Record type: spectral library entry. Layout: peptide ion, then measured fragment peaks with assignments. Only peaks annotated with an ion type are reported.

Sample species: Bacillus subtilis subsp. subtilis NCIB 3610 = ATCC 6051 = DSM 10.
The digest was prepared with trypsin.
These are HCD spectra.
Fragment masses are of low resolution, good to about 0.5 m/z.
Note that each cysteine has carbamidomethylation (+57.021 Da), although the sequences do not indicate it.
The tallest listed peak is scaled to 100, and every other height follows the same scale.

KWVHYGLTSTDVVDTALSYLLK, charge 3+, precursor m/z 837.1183
260.07 18 (y2)
355.19 19 (y3-18)
373.22 27 (y3)
536.27 25 (y4)
551.08 23 (b4)
623.23 40 (y5)
636.25 24 (b11-17^2+ or b11-18^2+)
645.15 100 (b11^2+)
685.28 21 (b12-18^2+)
694.24 18 (b12^2+)
736.33 32 (y6)
737.37 18 (y6 iso1)
744.16 21 (b13^2+)
801.39 22 (b14^2+)
908.49 24 (y8)
1023.45 43 (y9)
1072.41 22 (b9)
1122.63 25 (y10)
1123.57 22 (y10 iso1)
Match probability: 99%